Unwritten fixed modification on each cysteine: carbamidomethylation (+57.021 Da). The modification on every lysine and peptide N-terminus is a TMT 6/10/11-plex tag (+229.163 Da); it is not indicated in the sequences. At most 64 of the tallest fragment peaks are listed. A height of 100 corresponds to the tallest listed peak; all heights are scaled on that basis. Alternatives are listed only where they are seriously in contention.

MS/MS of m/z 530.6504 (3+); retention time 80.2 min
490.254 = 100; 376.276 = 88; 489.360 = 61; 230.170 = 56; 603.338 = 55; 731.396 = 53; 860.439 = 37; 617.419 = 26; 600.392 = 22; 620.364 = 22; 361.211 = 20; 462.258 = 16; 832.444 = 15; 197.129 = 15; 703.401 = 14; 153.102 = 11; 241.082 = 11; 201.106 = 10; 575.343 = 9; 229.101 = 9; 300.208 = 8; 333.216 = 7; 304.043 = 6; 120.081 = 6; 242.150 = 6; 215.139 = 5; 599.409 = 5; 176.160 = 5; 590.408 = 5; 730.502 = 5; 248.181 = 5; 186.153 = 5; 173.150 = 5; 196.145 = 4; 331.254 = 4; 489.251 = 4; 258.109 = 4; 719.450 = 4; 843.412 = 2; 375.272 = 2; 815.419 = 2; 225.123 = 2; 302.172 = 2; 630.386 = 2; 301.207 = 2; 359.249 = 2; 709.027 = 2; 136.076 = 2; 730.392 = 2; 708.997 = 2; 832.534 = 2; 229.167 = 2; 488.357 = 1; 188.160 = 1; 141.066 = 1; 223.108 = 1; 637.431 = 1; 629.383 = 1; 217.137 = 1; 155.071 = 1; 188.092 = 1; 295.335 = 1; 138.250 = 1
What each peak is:
ion	m/z
y1 +K	376.276
y2 +L	489.360
y3 +Q	617.419
y4 +I	730.502
b1 +M	361.211
b2 +E	490.254
b3 +L	603.338
b4 +Q	731.396
b5 +E	860.439
y1-NH3	359.249
y3-H2O	599.409
y3-NH3	600.392
b5-NH3	843.412
a1	333.216
a2	462.258
a3	575.343
a4	703.401
a5	832.444
internal-LQ	242.150
internal-QE	258.109
intact tag	230.170
Ranking: {"MELQEIQLK": 0.50, "MEIQEIQLK": 0.50}
These differ only by I and L, which have the same mass.

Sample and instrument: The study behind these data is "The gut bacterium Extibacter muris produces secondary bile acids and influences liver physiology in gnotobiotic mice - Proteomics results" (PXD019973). Species: Mus musculus. Experimental condition: material: liver. Protease for the digest: trypsin. Instrument | Q Exactive HF.